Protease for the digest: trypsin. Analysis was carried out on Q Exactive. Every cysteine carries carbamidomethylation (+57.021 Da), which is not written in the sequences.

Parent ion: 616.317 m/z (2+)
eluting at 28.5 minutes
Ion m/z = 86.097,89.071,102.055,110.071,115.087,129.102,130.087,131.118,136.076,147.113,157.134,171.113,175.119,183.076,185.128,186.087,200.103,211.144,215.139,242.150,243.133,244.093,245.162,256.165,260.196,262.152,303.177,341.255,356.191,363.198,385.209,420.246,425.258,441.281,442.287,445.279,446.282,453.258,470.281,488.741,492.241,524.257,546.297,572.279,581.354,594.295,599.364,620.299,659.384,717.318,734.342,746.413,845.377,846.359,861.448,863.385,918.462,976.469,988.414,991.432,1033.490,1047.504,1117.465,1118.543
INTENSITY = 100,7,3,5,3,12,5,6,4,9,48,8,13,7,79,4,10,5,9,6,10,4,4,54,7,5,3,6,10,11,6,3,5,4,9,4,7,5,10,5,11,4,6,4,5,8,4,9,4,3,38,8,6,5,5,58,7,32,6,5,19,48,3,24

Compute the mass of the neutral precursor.
That works out to 1230.619 Da: (m/z − 1.00728) × 2.

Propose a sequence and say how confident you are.
IAALENQETSR
Posterior probability: 99%

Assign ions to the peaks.
- 175.119: y1
- 262.152: y2
- 363.198: y3
- 492.241: y4
- 620.299: y5
- 734.342: y6
- 863.385: y7
- 976.469: y8
- 488.741: y8++
- 1047.504: y9
- 524.257: y9++
- 1118.543: y10
- 185.128: b2
- 256.165: b3
- 717.318: y6-NH3
- 845.377: y7-H2O
- 846.359: y7-NH3
- 157.134: a2
- 215.139: internal LE-CO
- 243.133: internal LE
- 244.093: internal EN
- 385.209: internal AALE
- 86.097: L/I immonium
- 102.055: E immonium
Likely co-fragmented peptide: AQDGDSLSGVAGR (2+, m/z 616.80): b2 200.103, y3 303.177, y6 546.297, y7 659.384, y8 746.413, y10 918.462, y11 1033.490